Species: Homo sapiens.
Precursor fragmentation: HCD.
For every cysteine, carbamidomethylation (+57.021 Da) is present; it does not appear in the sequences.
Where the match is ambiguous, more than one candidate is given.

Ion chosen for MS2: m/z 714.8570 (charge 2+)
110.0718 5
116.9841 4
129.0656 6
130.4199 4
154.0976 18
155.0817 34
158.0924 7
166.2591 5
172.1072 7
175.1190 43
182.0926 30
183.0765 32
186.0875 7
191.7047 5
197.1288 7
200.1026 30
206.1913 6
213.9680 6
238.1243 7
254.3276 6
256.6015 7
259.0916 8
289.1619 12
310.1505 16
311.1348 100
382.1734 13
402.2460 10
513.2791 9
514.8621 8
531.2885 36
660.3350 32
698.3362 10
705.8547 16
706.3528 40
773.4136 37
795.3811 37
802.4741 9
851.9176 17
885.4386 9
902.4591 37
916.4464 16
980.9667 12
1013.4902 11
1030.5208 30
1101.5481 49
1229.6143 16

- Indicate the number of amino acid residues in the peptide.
  Number of residues: 12.

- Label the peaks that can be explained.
  y1 = 175.1190, y2 = 289.1619, y3 = 402.2460, y4 = 531.2885, y5 = 660.3350, y6 = 773.4136, y7 = 902.4591, y8 = 1030.5208, y9 = 1101.5481, y10 = 1229.6143, b2 = 200.1026, y1-NH3 = 158.0924, y4-H2O = 513.2791, y7-NH3 = 885.4386, y8-NH3 = 1013.4902, b2-H2O = 182.0926, b2-NH3 = 183.0765, b3-H2O = 310.1505, b3-NH3 = 311.1348, b4-NH3 = 382.1734, a2 = 172.1072, p-H2O++ = 705.8547, int. EE = 259.0916

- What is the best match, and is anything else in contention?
  QAQAQELEELNR
Assignment confidence: 99%
Other candidates: none close

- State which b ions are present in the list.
  b2.

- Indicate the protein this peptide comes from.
  Ras association domain-containing protein 7 (RASSF7, Q02833), residues 274 to 285.

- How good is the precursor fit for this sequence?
  Error in ppm: -0.7 (calculated m/z 714.8575).